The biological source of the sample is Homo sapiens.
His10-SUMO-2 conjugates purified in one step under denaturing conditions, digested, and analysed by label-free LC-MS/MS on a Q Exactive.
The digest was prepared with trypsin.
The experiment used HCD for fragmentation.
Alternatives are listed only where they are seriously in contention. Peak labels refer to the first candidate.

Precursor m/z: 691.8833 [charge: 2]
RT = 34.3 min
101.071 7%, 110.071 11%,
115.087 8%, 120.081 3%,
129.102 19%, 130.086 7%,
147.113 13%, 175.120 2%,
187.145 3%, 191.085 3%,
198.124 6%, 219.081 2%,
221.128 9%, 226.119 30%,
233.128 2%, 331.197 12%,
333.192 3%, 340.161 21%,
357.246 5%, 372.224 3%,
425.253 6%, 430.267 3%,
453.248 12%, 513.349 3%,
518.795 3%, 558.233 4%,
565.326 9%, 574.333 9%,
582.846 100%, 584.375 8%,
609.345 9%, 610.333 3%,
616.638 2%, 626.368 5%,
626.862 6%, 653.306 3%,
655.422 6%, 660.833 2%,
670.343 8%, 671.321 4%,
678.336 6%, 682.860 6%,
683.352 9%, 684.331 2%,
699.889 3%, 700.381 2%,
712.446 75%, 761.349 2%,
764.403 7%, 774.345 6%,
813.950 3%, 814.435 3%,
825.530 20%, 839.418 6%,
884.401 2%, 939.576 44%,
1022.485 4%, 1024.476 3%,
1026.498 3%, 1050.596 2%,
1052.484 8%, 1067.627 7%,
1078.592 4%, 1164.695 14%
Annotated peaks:
147.11: y1
357.25: y3
513.35: y4
655.42: y6
712.45: y7
825.53: y8
939.58: y9
1067.63: y10
1164.70: y11
582.85: y11²⁺
626.37: y12²⁺
219.08: b2
558.23: b5
671.32: b6
1026.50: b10
129.10: y1-H2O
130.09: y1-NH3
1050.60: y10-NH3
574.33: y11-NH3²⁺
653.31: b6-H2O
191.09: a2
198.12: int(PQ-CO)
226.12: int(PQ)
340.16: int(PQN)
453.25: int(PQNI)
101.07: Q immonium
Peptide candidates:
1. MSPQNIGAARPIK (99%)
PTMs: none | Elemental formula: C59H103N19O17S | Calculated monoisotopic mass: 1381.7500 Da | Precursor mass error: +1.5 ppm | Cleavages seen: 10 of 12 | Organism: Homo sapiens | Order taken from the database: P11-I12